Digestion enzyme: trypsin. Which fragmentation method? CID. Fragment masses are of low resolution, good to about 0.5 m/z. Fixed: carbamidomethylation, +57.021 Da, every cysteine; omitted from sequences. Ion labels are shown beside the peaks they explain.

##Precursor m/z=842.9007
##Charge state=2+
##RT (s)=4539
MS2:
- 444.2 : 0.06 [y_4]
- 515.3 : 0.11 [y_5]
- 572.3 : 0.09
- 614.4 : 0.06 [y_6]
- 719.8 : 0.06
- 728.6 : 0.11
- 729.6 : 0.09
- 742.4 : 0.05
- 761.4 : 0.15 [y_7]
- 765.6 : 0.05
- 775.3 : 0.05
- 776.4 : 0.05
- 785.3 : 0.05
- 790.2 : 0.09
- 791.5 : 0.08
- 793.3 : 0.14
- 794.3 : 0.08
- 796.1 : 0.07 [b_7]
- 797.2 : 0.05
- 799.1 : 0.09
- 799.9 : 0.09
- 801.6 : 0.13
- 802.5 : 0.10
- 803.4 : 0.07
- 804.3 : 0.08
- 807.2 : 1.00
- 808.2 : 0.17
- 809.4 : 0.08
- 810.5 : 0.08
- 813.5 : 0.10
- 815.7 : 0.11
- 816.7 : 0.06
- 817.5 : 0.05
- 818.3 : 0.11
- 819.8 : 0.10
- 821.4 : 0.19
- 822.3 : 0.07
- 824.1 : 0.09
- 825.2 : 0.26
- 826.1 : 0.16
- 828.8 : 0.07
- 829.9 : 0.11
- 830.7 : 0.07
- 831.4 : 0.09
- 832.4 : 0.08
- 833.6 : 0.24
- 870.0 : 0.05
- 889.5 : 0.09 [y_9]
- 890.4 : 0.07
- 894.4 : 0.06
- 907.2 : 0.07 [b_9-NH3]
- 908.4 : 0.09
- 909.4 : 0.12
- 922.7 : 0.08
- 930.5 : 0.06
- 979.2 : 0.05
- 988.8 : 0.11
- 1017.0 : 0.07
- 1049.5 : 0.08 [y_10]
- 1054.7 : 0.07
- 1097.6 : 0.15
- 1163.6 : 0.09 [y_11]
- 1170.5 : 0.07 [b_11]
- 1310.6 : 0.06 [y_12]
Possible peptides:
#1 DMGAFNCGAFVAGIVR - confident
Monoisotopic mass: 1683.7861 Da; Precursor error: +0.4 ppm; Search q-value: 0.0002; Neutral mass: 1683.787 Da